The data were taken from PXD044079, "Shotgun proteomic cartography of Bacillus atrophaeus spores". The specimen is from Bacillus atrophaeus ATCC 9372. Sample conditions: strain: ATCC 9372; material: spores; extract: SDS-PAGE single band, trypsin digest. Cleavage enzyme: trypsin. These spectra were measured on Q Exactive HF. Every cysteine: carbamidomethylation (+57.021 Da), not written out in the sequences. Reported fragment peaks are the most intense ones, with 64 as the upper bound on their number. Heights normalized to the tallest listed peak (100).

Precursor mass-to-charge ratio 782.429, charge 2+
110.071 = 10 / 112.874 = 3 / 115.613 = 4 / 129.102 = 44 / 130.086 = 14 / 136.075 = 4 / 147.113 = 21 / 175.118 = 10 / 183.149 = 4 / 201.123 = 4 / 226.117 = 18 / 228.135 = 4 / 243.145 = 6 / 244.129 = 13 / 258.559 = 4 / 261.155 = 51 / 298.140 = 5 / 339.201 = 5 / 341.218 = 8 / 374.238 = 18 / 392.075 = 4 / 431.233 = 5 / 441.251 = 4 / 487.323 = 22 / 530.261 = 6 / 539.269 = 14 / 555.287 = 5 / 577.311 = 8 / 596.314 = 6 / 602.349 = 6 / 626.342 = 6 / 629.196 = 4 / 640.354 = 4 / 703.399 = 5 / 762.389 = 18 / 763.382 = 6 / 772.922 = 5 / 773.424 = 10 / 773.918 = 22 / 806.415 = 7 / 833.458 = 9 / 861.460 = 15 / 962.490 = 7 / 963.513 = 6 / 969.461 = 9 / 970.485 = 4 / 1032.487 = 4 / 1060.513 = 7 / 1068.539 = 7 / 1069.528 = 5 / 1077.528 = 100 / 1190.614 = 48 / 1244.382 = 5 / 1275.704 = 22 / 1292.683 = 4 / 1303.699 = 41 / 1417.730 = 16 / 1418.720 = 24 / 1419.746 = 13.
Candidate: RSGLYGQVTDLLNK
Conf.: near certain, 99%
Chemical formula: C68H114N20O22; Calculated mass: 1562.8417 Da; Matched intensity: 73%; Bonds covered: 8 of 13; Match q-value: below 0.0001; Protein: YugJ (BATR1942_13530, A0ABN3ZCA4); Location: 44-57
Peak labels: [(129.10, "y(1)-18"), (130.09, "y(1)-17"), (136.08, "imm(Y)"), (147.11, "y(1)"), (201.12, "VT internal"), (228.14, "QV internal"), (243.15, "y(2)-18"), (244.13, "y(2)-17"), (261.16, "y(2)"), (341.22, "LLN internal"), (374.24, "y(3)"), (431.23, "b(8)^2+"), (487.32, "y(4)"), (530.26, "b(10)-18^2+"), (539.27, "b(10)^2+"), (577.31, "b(5)"), (602.35, "y(5)"), (703.40, "y(6)"), (762.39, "b(7)"), (773.42, "prec-18^2+"), (773.92, "prec-17^2+"), (833.46, "a(8)"), (861.46, "b(8)"), (1060.51, "b(10)-17"), (1077.53, "b(10)"), (1190.61, "b(11)"), (1275.70, "a(12)"), (1303.70, "b(12)"), (1417.73, "b(13)")]